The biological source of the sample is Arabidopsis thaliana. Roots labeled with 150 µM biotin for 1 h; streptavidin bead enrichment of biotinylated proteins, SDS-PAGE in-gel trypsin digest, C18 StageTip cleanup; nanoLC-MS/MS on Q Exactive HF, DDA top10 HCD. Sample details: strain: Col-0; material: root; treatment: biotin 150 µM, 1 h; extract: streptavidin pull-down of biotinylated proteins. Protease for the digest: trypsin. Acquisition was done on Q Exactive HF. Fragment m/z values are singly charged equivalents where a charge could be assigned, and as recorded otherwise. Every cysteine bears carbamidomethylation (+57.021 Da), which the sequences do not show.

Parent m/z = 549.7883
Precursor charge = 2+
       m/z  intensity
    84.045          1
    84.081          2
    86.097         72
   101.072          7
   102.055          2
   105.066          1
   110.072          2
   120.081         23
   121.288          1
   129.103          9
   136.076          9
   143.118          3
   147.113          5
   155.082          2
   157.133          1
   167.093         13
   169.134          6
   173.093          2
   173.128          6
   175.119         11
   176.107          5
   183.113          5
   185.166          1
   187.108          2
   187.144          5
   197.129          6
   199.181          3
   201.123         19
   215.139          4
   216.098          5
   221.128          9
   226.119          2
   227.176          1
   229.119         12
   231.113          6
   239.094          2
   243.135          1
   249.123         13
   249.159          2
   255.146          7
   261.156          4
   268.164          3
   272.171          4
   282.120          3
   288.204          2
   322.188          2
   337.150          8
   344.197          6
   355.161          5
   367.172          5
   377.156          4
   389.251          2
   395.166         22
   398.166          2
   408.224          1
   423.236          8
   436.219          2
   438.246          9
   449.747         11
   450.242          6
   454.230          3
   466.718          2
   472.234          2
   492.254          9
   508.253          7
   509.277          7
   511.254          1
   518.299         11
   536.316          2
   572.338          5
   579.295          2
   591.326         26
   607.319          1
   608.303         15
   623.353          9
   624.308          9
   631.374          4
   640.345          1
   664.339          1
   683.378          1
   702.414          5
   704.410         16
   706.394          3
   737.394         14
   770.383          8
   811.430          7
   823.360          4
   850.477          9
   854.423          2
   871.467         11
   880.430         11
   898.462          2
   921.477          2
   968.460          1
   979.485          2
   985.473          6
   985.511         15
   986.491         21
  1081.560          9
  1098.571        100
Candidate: ISQM[Oxidation]SLTFR
Probability correct: 90%
Modifications: oxidation on M4
Chemical formula: C47H79N13O15S
Mass error: +7.4 ppm
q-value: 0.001
Precursor neutral mass: 1097.562 Da
Fragment matches: 84.045 immonium Q-NH3, 86.097 immonium L/I, 101.072 immonium Q, 120.081 immonium F, 173.128 a2, 175.119 y1, 183.113 b2-H2O, 201.123 b2, 322.188 y2, 423.236 y3, 518.299 y4-H2O, 536.316 y4, 623.353 y5, 770.383 y6, 880.430 y7-H2O, 898.462 y7, 921.477 y8-CH4SO, 968.460 y8-NH3, 985.473 y8